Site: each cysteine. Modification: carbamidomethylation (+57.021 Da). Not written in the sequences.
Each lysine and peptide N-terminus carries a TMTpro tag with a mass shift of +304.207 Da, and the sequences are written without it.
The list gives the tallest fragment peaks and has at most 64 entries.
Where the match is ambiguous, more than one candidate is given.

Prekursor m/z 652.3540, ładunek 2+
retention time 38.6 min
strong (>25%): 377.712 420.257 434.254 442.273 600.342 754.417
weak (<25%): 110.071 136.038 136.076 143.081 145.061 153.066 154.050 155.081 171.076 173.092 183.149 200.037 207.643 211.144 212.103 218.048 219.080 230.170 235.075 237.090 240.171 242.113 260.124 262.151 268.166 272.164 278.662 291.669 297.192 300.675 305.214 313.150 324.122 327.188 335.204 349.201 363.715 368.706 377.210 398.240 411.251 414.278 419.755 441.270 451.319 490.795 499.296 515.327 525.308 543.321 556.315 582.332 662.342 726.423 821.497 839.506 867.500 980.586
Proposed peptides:
1) HTGPGILSM(+15.99)A (65%)
2) HTGPGLLSM(+15.99)A (30%)
The I/L forms fit the peaks equally well.
Marked peaks, taking the likeliest candidate: {"377.712": "b5 2+", "442.273": "b1", "600.342": "b3", "434.254": "b6 2+", "754.417": "b5", "173.092": "y2-CH4SO", "237.090": "y2", "839.506": "a6", "543.321": "b2", "235.075": "internal-SM(+15.99)", "414.278": "a1", "368.706": "b5-H2O 2+", "260.124": "y3-CH4SO", "867.500": "b6", "155.081": "internal-GP", "525.308": "b2-H2O", "324.122": "y3", "110.071": "immonium H", "305.214": "whole tag", "212.103": "internal-GPG", "582.332": "b3-H2O", "268.166": "internal-PGI", "490.795": "b7 2+", "313.150": "internal-TGPG", "980.586": "b7", "726.423": "a5", "219.080": "y2-H2O", "515.327": "a2"}

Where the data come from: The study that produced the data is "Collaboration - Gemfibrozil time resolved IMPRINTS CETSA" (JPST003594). Derived from Homo sapiens. The sample: strain: PC3; fraction: 8. Protease: trypsin. Data were collected with HCD fragmentation on Q Exactive.